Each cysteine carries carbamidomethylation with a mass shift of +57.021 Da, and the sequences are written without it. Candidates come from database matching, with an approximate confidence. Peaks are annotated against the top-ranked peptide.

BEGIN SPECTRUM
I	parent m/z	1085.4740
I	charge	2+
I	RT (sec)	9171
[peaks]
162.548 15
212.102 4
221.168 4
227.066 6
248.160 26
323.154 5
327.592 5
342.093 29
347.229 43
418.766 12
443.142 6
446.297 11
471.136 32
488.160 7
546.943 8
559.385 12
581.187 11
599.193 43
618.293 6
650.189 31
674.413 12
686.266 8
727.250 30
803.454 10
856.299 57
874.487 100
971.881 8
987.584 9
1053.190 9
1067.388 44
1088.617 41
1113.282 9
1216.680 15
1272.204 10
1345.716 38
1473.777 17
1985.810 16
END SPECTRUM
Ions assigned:
248.160,y2 +TK
347.229,y3 +V
446.297,y4 +V
559.385,y5 +L
674.413,y6 +D
803.454,y7 +E
874.487,y8 +A
987.584,y9 +I
1088.617,y10 +T
1216.680,y11 +Q
1345.716,y12 +E
1473.777,y13 +Q
227.066,b2-H3PO4
342.093,b3-H3PO4
471.136,b4-H3PO4
599.193,b5-H3PO4
727.250,b6-H3PO4
856.299,b7-H3PO4
488.160,int DDEQ
Best hit: [Acetyl]-S[Phospho]DDEQQEQTIAEDLVVTK
ID confidence: 99%
PTMs: acetylation on the N-terminus and phosphorylation on S1; Error: -1.3 ppm; Cleavages seen: 12 of 17; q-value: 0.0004; Protein: Proliferation-associated protein 2G4-like (LOC113091673, A0A6P6NWD0); Protein positions: 2-19; Observed mass: 2168.933 Da; Stretches of unproven order: S1-Q5, T17-K18

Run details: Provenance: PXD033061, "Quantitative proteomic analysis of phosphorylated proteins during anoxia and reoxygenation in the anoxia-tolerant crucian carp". The sample material stems from Carassius carassius. The sample: material: brain; extract: phosphopeptides (TiO2 enrichment). Protein cleavage by trypsin. The mass spectrometer was Q Exactive.